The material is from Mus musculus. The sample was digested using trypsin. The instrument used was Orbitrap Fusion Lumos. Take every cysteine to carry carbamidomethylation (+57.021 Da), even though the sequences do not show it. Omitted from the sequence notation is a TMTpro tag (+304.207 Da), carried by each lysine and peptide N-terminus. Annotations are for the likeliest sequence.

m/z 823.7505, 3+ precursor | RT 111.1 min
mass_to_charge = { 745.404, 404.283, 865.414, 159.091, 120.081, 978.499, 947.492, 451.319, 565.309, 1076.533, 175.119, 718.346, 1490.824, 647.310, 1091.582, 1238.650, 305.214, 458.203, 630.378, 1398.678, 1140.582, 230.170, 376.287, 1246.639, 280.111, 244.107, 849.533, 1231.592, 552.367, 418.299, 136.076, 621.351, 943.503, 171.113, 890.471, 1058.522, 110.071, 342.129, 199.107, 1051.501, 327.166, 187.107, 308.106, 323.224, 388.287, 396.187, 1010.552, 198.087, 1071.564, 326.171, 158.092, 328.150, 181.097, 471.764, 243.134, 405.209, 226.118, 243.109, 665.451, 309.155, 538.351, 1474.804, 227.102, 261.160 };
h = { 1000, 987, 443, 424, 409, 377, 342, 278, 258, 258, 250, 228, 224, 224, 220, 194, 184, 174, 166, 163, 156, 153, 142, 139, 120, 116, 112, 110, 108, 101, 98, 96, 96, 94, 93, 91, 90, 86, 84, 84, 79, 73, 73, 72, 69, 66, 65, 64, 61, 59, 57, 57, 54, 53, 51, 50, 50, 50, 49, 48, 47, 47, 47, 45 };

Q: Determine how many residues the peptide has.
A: Residues: 18.

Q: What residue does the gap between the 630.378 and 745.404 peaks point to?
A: A gap of 115.026 fits aspartate (D), residue mass 115.027.

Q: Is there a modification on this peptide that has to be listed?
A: Nope.

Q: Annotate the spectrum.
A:
y1 +R 175.119
y3 +TE 405.209
y5 +NQ 647.310
y6 +A 718.346
y7 +F 865.414
y8 +L 978.499
y9 +L 1091.582
y10 +F 1238.650
y11 +C 1398.678
b1 +V 404.283
b3 +PE 630.378
b4 +D 745.404
b6 +PT 943.503
b7 +Q 1071.564
b8 +C 1231.592
y1-NH3 158.092
a1 376.287
int PT-CO 171.113
int PT-H2O 181.097
int PT 199.107
int PE 227.102
int NQ 243.109
int FL 261.160
int CF-CO 280.111
int CF 308.106
int PTQ-H2O 309.155
int PTQ 327.166
int PED 342.129
imm F 120.081
intact tag 305.214

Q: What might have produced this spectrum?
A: VPEDPTQCFLLFANQTER
P(correct): 99%
Competing matches: none

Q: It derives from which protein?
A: NADH-cytochrome b5 reductase 1 (Cyb5r1, Q9DB73), residues 201 to 218.

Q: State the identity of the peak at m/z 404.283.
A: The ion at m/z 404.283 is b1, corresponding to the first residue (V), charge 1+.

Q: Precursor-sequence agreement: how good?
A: Computed m/z 823.7516, giving -1.4 ppm error.